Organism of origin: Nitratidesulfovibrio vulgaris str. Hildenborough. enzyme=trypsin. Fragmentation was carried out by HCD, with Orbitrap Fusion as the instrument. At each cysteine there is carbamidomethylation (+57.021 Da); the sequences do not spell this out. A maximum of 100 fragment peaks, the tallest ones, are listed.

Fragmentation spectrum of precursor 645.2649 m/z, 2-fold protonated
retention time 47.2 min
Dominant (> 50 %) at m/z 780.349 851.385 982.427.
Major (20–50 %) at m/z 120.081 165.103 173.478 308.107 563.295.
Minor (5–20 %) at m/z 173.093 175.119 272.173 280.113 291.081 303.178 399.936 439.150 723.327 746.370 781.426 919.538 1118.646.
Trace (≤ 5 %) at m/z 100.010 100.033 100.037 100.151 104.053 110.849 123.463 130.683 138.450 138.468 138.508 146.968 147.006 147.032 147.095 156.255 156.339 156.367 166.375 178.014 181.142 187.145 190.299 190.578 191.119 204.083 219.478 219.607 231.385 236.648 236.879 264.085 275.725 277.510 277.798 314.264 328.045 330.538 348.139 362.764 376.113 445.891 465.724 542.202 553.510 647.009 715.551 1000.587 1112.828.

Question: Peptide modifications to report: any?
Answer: No reportable modification.

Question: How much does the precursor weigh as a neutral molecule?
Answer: 1288.515 Da, i.e. (m/z − 1.00728) × 2.

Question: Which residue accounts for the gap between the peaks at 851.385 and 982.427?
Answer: They sit 131.042 apart, and that matches methionine (M) (residue mass 131.040).

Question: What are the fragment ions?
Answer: [(104.053, "imm M"), (120.081, "imm F"), (175.119, "y1"), (280.113, "a2"), (303.178, "y3"), (308.107, "b2"), (439.150, "b3"), (563.295, "y5"), (723.327, "y6"), (780.349, "y7"), (851.385, "y8"), (982.427, "y9")]

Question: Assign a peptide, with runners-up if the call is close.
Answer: FCMAGCPYGAR
ID confidence: 99%

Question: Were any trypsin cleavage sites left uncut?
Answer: There are none.

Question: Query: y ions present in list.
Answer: y1, y3, y5, y6, y7, y8 and y9.

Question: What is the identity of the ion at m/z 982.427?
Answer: The ion y9 gives the peak at m/z 982.427; it corresponds to the last 9 residues (MAGCPYGAR), charge 1+.

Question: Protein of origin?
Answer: Reductase, iron-sulfur binding subunit, putative (DVU_1287, Q72CJ6), residues 161 to 171.